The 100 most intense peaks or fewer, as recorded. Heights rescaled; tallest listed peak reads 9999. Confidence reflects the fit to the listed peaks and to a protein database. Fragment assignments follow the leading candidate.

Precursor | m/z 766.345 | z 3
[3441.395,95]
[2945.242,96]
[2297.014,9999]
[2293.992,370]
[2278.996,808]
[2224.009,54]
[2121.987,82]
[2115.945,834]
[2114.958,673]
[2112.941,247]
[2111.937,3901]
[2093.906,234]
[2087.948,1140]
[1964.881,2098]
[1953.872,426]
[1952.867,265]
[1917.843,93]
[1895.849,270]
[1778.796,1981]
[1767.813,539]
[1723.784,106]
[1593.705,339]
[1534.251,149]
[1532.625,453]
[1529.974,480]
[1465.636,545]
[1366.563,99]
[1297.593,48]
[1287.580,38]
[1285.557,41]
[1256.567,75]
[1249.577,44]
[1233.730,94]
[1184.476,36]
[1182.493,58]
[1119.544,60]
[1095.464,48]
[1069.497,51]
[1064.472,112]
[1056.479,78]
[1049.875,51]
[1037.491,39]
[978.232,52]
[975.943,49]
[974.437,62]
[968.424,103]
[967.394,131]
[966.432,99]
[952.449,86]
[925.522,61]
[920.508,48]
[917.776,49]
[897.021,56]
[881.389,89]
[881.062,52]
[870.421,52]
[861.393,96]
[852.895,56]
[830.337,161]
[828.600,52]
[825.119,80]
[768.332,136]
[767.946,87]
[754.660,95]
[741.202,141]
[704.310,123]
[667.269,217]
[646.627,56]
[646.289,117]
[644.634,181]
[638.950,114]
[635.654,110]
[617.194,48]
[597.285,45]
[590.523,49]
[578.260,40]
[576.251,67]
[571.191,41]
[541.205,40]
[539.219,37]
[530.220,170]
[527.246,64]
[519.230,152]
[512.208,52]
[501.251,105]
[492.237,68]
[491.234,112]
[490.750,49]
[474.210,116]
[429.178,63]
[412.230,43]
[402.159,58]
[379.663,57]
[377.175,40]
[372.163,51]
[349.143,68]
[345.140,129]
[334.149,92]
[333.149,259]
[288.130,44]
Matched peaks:
345.140	y2 +YY
402.159	y3 +G
530.220	y4 +Q
667.269	y5 +H
830.337	y6 +Y
967.394	y7 +H
1095.464	y8 +Q
1182.493	y9 +S
1465.636	y11 +PW
1593.705	y12 +K
861.393	y13²⁺ +Q
1778.796	y14 +G
1964.881	y15 +W
2111.937	y16 +F
1056.479	y16²⁺
333.149	b3 +GQF
519.230	b4 +W
576.251	b5 +G
704.310	b6 +Q
1767.813	b14
1895.849	b15 +Q
1952.867	b16 +G
512.208	y4-H2O
974.437	y15-NH3²⁺
2093.906	y16-H2O
968.424	b16-NH3²⁺
491.234	a4
2297.014	prec
334.149	int. FW
349.143	int. QGY
372.163	int. WGQ
412.230	int. KPW
429.178	int. QHY
492.237	a4+i
1953.872	b16+i
2112.941	y16+i
Best match: GQFWGQKPWSQHYHQGYY, almost certain, 99%
Intensity explained: 72%; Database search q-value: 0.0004; Protein: Heterogeneous nuclear ribonucleoprotein U (HNRNPU, Q00839); Protein positions: 808-825; Organism: Homo sapiens; Order not fixed by the main ion series: G1-Q2, P8-W9

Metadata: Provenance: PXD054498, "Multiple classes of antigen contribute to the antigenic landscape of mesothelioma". The sample comes from Homo sapiens. Sample details: material: pleural effusion cells; clinical group: epithelioid malignant pleural mesothelioma; extract: HLA class I peptides (W6/32 immunoprecipitation). Measurement was carried out with no protease digestion. The instrument was Bruker Daltonics timsTOF series.